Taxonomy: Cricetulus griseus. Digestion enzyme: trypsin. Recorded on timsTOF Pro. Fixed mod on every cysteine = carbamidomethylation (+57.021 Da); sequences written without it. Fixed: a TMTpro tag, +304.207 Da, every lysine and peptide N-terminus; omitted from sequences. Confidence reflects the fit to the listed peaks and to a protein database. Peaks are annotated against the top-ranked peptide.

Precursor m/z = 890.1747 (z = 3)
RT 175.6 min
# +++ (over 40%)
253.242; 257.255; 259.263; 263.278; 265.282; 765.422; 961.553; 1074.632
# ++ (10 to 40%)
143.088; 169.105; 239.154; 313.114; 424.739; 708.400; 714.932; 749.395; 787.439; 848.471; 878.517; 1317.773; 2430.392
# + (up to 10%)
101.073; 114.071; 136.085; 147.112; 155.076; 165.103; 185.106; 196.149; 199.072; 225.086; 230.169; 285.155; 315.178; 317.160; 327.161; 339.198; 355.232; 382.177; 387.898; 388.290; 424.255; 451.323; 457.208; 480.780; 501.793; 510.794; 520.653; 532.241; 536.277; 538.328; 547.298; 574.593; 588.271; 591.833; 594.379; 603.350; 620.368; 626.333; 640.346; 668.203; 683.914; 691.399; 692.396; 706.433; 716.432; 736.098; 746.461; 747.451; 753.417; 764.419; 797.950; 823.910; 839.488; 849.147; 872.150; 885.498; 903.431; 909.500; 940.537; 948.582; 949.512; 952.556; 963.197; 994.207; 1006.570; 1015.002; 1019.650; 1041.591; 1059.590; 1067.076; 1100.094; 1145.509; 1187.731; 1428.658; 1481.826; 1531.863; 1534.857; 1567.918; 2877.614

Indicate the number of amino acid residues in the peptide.
The peptide has 18 residues.

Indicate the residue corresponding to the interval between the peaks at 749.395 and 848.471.
The step is 99.076; valine (V) has residue mass 99.068 and matches it.

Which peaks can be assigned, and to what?
451.323,y1
708.400,y3
765.422,y4
878.517,y5
1006.570,y6
547.298,y7++
1481.826,y10
797.950,y11++
620.368,b3
749.395,b4
848.471,b5
961.553,b6
1074.632,b7
1187.731,b8
355.232,int. ILQ

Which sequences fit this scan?
DVTEVLILQLFSQIGPCK 0.99

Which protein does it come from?
Nucleolysin TIAR (Tial1, A0A9J7FH45), residues 19 to 36 (shared; other genes: 1).

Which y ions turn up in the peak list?
y1, y3, y4, y5, y6, y7, y10 and y11.